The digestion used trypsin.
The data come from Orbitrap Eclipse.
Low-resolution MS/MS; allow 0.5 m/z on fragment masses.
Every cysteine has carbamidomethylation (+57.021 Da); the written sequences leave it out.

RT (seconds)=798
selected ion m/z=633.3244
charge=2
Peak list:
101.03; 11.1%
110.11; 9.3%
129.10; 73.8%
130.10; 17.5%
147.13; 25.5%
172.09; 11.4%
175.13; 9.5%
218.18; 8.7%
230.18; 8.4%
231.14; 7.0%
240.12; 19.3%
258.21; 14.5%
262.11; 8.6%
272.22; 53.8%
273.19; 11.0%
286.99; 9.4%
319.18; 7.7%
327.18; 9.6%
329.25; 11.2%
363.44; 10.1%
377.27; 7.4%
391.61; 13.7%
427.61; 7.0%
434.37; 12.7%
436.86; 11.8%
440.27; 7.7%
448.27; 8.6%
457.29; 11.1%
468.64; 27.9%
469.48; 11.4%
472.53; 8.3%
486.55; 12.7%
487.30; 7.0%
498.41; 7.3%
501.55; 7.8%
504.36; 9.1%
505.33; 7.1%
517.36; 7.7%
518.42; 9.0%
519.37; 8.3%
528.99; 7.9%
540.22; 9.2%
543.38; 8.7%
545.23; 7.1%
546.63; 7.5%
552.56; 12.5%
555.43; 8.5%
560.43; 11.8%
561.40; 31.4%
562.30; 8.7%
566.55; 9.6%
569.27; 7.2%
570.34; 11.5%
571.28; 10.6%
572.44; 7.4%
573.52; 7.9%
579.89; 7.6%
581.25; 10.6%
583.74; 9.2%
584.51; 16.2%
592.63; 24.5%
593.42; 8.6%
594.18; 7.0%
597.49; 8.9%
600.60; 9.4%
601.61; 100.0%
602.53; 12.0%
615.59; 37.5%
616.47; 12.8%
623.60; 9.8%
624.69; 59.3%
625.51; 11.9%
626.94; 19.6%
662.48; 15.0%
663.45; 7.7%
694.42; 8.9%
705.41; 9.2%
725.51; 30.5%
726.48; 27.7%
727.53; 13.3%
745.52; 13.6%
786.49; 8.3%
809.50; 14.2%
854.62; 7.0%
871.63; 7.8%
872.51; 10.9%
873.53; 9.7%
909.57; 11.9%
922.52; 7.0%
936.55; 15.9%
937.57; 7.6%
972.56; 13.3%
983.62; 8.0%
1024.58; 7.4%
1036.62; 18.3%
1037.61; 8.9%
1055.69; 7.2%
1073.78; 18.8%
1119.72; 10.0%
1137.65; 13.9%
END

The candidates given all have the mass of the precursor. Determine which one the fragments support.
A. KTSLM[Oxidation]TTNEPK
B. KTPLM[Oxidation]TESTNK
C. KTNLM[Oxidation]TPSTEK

Choice C, KTNLM[Oxidation]TPSTEK. b and y ions that find a matching peak: 9 for A, 10 for B and 15 for C.

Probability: 99%
Peak labels: 129.10 [y1-H2O]; 147.13 [y1]; 230.18 [b2]; 258.21 [y2-H2O]; 272.22 [y5-H2O^2]; 327.18 [b3-NH3]; 377.27 [y3]; 440.27 [b4-NH3]; 457.29 [b4]; 543.38 [y5-H2O]; 561.40 [y5]; 562.30 [y5 M+1]; 624.69 [p-H2O^2]; 662.48 [y6]; 663.45 [y6 M+1]; 705.41 [b6]; 809.50 [y7]; 871.63 [b8-H2O]; 872.51 [b8-NH3]; 922.52 [y8]; 972.56 [b9-H2O]; 1036.62 [y9]; 1037.61 [y9 M+1]; 1119.72 [b10]; 1137.65 [y10]